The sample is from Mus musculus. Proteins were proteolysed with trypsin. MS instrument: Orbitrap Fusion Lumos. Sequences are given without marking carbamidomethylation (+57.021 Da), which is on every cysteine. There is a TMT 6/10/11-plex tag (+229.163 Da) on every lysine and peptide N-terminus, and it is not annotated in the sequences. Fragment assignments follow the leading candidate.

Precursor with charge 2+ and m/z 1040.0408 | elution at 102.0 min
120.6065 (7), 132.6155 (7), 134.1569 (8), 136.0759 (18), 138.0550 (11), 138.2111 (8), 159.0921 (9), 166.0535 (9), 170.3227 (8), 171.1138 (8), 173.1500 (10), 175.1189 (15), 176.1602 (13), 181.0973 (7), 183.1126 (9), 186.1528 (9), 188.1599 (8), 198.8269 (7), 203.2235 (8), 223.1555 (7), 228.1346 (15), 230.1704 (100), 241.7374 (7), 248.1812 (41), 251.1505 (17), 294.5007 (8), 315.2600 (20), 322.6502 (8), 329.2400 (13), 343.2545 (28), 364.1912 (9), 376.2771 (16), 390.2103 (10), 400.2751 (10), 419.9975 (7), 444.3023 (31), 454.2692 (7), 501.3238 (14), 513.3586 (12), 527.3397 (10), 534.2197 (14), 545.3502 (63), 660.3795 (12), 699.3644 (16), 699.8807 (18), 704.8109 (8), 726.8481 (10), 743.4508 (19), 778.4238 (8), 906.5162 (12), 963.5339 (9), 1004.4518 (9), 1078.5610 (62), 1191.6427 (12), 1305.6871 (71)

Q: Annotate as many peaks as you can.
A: 136.0759 = immonium Y | 166.0535 = y1 | 223.1555 = int HL-CO | 228.1346 = int LN | 230.1704 = cleaved tag | 251.1505 = int HL | 315.2600 = a1 | 343.2545 = b1 | 444.3023 = b2 | 527.3397 = b3-H2O | 534.2197 = int PTYGD | 545.3502 = b3 | 743.4508 = b5 | 778.4238 = b12 2+ | 906.5162 = b6 | 963.5339 = b7 | 1078.5610 = b8 | 1191.6427 = b9 | 1305.6871 = b10

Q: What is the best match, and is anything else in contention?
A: LTTPTYGDLNHLVSATM[Oxidation]
Confidence: 95%

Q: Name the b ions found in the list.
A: b1, b2, b3, b5, b6, b7, b8, b9, b10 and b12.

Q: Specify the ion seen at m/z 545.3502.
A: The peak at m/z 545.3502 is b3: the first 3 residues (LTT), charge 1+.

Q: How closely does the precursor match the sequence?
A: The error is +5.5 ppm relative to the theoretical m/z of 1040.0351.